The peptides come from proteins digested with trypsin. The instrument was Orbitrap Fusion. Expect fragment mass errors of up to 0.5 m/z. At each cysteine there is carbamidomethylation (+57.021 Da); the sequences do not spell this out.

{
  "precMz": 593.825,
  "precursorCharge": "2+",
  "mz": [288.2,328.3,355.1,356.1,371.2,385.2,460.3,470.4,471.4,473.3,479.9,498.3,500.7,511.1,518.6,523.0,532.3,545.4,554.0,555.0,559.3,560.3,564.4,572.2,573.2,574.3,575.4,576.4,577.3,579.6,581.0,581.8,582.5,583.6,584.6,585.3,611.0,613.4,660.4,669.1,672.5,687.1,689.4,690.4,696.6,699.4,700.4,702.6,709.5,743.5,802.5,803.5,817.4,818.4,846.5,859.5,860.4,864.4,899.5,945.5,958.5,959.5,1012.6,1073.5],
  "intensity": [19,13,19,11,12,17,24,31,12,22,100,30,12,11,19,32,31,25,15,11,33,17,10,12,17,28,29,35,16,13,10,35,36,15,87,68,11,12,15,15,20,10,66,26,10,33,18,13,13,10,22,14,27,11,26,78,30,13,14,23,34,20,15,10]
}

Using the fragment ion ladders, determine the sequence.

Since the precursor at m/z 593.825 has charge 2+, its neutral mass is 1185.635 Da.

y ladder as read from the C-terminus, with water plus a proton (19.018) as the base:
y2 288.2: +269.2 = possibly L/I + R
y4 473.3: +185.1 = possibly A + N, or G + K/Q
y5 574.3: +101.0 = T
y6 689.4: +115.1 = D
y7 802.5: +113.1 = L/I
y8 859.5: +57.0 = G
y9 958.5: +99.0 = V
y10 1073.5: +115.0 = D
Last y ion to MH+: 113.1 = L/I

For the b series, read from the N-terminus and start from a proton (1.007):
b 328.3: +327.3 = a gap (residues unknown)
b 385.2: +56.9 = G
b 498.3: +113.1 = L/I
b 613.4: +115.1 = D
b 899.5: +286.1 = a gap (residues unknown)
b 1012.6: +113.1 = L/I
Interval from the last b ion to the full peptide (MH+ less H2O): 156.0 = R

From these steps alone: LDVGLDT{185.1}LR. I and L are not distinguished.

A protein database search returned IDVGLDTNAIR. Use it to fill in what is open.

NA accounts for the 185.1 gap (calc. 185.080).
Calculated mass 1185.635 Da; observed 1185.635 Da.

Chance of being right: 0.99
Annotated peaks:
- y2, 288.2
- b3, 328.3
- b4, 385.2
- y4, 473.3
- y9^2, 479.9
- b5, 498.3
- y5, 574.3
- precursor-H2O^2, 584.6
- b6, 613.4
- y6, 689.4
- y6+i, 690.4
- y7, 802.5
- y7+i, 803.5
- y8, 859.5
- y8+i, 860.4
- b9, 899.5
- y9, 958.5
- y9+i, 959.5
- b10, 1012.6
- y10, 1073.5